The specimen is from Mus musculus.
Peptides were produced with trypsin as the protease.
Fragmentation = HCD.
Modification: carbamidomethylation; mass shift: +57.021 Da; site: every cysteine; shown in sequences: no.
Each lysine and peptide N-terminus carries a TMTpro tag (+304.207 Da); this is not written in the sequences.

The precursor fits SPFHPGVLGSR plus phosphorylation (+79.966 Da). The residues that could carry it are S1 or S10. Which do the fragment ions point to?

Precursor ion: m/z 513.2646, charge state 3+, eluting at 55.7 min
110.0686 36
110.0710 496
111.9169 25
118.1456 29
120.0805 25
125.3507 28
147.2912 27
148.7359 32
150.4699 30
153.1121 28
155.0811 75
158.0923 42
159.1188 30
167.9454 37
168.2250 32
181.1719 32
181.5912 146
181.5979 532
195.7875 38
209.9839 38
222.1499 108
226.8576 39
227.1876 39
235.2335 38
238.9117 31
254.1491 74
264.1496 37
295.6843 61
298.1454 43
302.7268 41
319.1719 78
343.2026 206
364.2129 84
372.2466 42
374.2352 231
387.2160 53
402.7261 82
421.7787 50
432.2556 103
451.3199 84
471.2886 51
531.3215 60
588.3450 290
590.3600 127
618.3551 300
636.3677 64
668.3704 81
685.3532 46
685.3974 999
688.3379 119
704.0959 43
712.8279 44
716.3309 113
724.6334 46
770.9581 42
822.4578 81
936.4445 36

The modification is on S1: S[+79.9663]PFHPGVLGSR. y7++ at 343.2026, y6 at 588.3450 and y7 at 685.3974 can be explained by S1 but not by S10.

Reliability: 99%
Ions assigned:
mz,ion
319.1719,y3 +GSR
432.2556,y4 +L
531.3215,y5 +V
588.3450,y6 +G
685.3974,y7 +P
343.2026,y7++
822.4578,y8 +H
716.3309,b3 +S[+79.9663]PF
158.0923,y1-NH3
668.3704,y7-NH3
402.7261,y8-H2O++
471.2886,b2-H3PO4
618.3551,b3-H3PO4
688.3379,a3
155.0811,int PG
254.1491,int PGV
110.0710,imm(H)
120.0805,imm(F)